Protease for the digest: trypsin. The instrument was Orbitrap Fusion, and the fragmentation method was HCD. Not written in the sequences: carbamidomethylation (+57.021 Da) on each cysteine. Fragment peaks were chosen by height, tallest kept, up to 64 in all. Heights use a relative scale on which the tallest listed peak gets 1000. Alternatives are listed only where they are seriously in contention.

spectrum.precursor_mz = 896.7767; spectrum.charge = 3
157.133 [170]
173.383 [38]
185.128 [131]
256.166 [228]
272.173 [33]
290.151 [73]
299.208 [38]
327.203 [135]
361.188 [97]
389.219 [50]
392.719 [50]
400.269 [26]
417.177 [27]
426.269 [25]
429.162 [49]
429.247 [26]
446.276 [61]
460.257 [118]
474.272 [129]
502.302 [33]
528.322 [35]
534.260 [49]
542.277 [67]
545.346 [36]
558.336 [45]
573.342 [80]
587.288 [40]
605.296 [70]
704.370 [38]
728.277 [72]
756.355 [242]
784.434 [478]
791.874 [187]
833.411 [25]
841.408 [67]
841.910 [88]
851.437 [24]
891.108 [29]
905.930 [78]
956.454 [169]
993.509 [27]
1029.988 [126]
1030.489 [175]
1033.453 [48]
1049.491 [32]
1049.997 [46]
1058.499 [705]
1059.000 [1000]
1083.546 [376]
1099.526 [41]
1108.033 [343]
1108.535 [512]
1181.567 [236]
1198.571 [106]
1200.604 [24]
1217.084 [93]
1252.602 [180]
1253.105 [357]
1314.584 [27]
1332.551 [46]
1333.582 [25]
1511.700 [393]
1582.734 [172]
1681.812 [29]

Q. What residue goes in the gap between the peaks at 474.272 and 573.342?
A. Observed difference: 99.070. Matching residue: valine (V). Residue mass: 99.068.

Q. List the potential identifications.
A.
#1 AIAAFVGFTEVAPTDDPSDPEGTKPR [99%]

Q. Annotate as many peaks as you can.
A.
m/z 1059.000: y20²⁺ M+1
m/z 1058.499: y20²⁺
m/z 1108.535: y21²⁺ M+1
m/z 784.434: y7
m/z 1511.700: y14
m/z 1083.546: y10
m/z 1253.105: y24²⁺ M+1
m/z 1108.033: y21²⁺
m/z 756.355: y14²⁺
m/z 1181.567: y22²⁺
m/z 256.166: b3
m/z 791.874: y15²⁺
m/z 1252.602: y24²⁺
m/z 1030.489: y19²⁺ M+1
m/z 1582.734: y15
m/z 157.133: a2
m/z 956.454: y18²⁺
m/z 327.203: b4
m/z 185.128: b2
m/z 474.272: b5
m/z 1029.988: y19²⁺
m/z 1198.571: y11
m/z 1217.084: y23²⁺
m/z 841.910: y16²⁺ M+1
m/z 573.342: b6
m/z 905.930: y17²⁺
m/z 290.151: internal AAF
m/z 841.408: y16²⁺
m/z 542.277: y10²⁺
m/z 446.276: a5
m/z 389.219: internal AAFV
m/z 392.719: y7²⁺
m/z 429.162: internal PTDD
m/z 1049.997: y20-H2O²⁺ M+1
m/z 558.336: y5
m/z 1099.526: y21-NH3²⁺
m/z 299.208: a4
m/z 545.346: a6
m/z 272.173: y2
m/z 1049.491: y20-H2O²⁺
m/z 1681.812: y16
m/z 891.108: p-NH3³⁺
m/z 400.269: y3

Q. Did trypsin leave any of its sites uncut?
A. None.

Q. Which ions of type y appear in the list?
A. y2, y3, y5, y7, y10, y11, y14, y15, y16, y17, y18, y19, y20, y21, y22, y23 and y24.

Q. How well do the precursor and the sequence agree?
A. A theoretical m/z of 896.7766 puts the error at +0.1 ppm.

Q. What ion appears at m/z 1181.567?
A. Identity of m/z 1181.567: y22²⁺ - the last 22 residues (FVGFTEVAPTDDPSDPEGTKPR), charge 2+.